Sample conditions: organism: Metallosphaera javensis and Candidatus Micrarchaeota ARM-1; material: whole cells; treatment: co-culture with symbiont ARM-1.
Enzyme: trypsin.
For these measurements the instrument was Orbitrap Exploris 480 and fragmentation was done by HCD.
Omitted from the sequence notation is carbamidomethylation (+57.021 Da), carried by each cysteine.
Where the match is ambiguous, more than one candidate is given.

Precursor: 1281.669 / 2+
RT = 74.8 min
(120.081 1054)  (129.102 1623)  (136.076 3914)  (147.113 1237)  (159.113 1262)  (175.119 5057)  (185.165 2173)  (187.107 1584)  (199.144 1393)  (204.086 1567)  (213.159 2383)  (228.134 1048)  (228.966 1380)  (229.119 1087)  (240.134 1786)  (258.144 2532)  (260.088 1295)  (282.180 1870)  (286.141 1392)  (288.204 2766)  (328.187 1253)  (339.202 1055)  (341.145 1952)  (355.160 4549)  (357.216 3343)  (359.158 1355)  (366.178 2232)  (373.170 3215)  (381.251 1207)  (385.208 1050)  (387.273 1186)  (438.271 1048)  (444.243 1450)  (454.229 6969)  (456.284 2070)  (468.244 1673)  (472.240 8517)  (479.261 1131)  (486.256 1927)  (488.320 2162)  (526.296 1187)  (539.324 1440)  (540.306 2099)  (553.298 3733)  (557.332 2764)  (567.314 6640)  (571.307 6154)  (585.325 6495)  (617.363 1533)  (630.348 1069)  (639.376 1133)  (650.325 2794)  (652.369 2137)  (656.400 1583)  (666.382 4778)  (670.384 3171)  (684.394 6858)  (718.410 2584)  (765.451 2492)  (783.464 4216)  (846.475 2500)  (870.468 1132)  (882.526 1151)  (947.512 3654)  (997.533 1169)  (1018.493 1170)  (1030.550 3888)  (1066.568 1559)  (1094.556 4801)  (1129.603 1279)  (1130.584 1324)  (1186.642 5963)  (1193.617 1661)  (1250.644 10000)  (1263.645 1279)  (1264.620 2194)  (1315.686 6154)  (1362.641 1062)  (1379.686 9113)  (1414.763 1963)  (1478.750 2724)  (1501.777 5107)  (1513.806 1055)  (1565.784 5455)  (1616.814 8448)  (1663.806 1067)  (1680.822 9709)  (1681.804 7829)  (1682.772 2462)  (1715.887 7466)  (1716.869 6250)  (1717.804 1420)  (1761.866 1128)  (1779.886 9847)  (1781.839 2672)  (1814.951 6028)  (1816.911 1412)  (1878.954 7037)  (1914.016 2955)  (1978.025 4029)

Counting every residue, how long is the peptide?
Its length is 24 residues.

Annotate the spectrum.
175.119 → y(1) +R
288.204 → y(2) +L
387.273 → y(3) +V
488.320 → y(4) +T
617.363 → y(5) +E
718.410 → y(6) +T
846.475 → y(7) +Q
947.512 → y(8) +T
1094.556 → y(9) +M[Oxidation]
1193.617 → y(10) +V
1250.644 → y(11) +G
1379.686 → y(12) +E
1478.750 → y(13) +V
1565.784 → y(14) +S
1680.822 → y(15) +D
1779.886 → y(16) +V
1878.954 → y(17) +V
1978.025 → y(18) +V
213.159 → b(2) +VL
328.187 → b(3) +D
385.208 → b(4) +G
472.240 → b(5) +S
585.325 → b(6) +I
684.394 → b(7) +V
783.464 → b(8) +V
882.526 → b(9) +V
1716.869 → b(17)
1030.550 → y(9)-CH4SO
1186.642 → y(11)-CH4SO
1315.686 → y(12)-CH4SO
1414.763 → y(13)-CH4SO
1616.814 → y(15)-CH4SO
1663.806 → y(15)-NH3
1715.887 → y(16)-CH4SO
1761.866 → y(16)-H2O
1814.951 → y(17)-CH4SO
1914.016 → y(18)-CH4SO
454.229 → b(5)-H2O
567.314 → b(6)-H2O
666.382 → b(7)-H2O
765.451 → b(8)-H2O
1066.568 → b(11)-H2O
185.165 → a(2)
357.216 → a(4)
444.243 → a(5)
557.332 → a(6)
656.400 → a(7)
159.113 → int(SV-CO)
187.107 → int(SV)
199.144 → int(VV)
229.119 → int(LD)
240.134 → int(GSI-H2O)
258.144 → int(GSI)
260.088 → int(DGS)
286.141 → int(LDG)
341.145 → int(QTE-H2O)
359.158 → int(QTE)
373.170 → int(LDGS)

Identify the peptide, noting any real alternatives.
VLDGSIVVVDSVEGVM[Oxidation]TQTETVLR (confidence 0.99)